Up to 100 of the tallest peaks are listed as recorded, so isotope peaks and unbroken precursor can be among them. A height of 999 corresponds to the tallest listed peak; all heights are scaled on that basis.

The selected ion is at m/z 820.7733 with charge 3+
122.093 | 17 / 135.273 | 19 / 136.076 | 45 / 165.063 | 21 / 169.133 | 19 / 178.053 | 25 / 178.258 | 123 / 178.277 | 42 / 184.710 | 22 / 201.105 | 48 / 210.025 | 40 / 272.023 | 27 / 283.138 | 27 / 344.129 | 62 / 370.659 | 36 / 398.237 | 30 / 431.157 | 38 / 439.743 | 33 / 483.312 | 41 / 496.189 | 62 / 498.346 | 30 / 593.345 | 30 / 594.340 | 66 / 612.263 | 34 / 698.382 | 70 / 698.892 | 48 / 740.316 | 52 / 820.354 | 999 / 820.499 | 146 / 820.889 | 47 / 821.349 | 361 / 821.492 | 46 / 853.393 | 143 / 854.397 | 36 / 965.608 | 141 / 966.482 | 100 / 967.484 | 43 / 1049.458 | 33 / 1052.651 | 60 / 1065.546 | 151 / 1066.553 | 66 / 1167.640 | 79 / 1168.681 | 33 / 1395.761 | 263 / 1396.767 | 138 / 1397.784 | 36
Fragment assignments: y13 1395.761, b9 1065.546, b7 853.393, y9 965.608, y13 iso1 1396.767, b8 966.482, y13^2+ 698.382, b9 iso1 1066.553, int PMD 344.129, y10 1052.651, b6 740.316, b8 iso1 967.484, y9^2+ 483.312, int PMDS 431.157, b7 iso1 854.397, b6^2+ 370.659, y4 498.346
Call: HQQQSMLLVPMDSPGITVIRPL, good
Molecular formula: C108H182N30O31S2; Precursor error: -1.9 ppm; Bond coverage: 7 of 21; Peptide ends: one end was not made by the enzyme; Residues the ladder does not order: H1-M6, P10-D12, P14-V18, I19-L22

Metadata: The biological material was derived from Mus musculus. Conditions of this sample: material: kidney; time: adult; extract: 80S ribosome (monosome) proteins. Cleavage enzyme: trypsin. Peptides were fragmented with HCD and the spectra were recorded on Orbitrap Fusion Lumos.